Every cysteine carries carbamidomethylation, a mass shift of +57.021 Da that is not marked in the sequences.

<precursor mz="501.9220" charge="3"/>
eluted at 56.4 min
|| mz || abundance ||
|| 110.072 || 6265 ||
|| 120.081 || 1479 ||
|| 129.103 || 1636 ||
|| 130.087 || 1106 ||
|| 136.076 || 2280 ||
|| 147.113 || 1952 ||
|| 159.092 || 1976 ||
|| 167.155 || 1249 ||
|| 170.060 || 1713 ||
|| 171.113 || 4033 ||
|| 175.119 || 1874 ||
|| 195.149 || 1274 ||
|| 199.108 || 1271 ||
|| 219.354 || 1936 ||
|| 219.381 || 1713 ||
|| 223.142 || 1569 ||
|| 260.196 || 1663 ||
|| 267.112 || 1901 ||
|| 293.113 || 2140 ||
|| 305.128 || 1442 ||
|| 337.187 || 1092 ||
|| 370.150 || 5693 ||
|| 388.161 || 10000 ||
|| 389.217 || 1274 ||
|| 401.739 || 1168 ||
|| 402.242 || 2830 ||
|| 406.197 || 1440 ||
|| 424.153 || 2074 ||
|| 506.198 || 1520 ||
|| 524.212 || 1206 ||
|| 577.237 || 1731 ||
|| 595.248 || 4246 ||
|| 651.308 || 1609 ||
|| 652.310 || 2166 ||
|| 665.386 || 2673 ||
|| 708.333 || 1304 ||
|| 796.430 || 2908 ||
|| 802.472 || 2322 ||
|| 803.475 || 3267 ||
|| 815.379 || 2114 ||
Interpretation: EHEQALMYEILK (99%)
Molecular formula: C67H106N16O21S
Precursor mass error: +0.2 ppm
Protein match: GH08048p (Dmel\CG1774, Q9V9W4)
Taxon: Drosophila melanogaster
Measured neutral mass: 1502.744 Da
Peaks accounted for: 110.072 = H immonium | 129.103 = y1-H2O | 130.087 = y1-NH3 | 136.076 = Y immonium | 147.113 = y1 | 260.196 = y2 | 267.112 = b2 | 406.197 = internal YEI | 424.153 = internal MYE | 506.198 = b4-H2O | 524.212 = b4 | 577.237 = b5-H2O | 595.248 = b5 | 665.386 = y5 | 708.333 = b6 | 796.430 = y6

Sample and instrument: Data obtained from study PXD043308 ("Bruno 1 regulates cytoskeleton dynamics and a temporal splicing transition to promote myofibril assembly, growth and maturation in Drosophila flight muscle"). The sample comes from Drosophila melanogaster. Dissected flight muscle (30 flies per sample) processed with iST kit (trypsin); peptides separated on 25 cm C18 nanoLC column, 100 min gradient; Q Exactive HF, data-dependent top-10 acquisition, label-free. Recorded for this sample: material: flight muscle. Proteolysis: trypsin. Fragmentation was carried out by HCD, with Q Exactive HF as the instrument.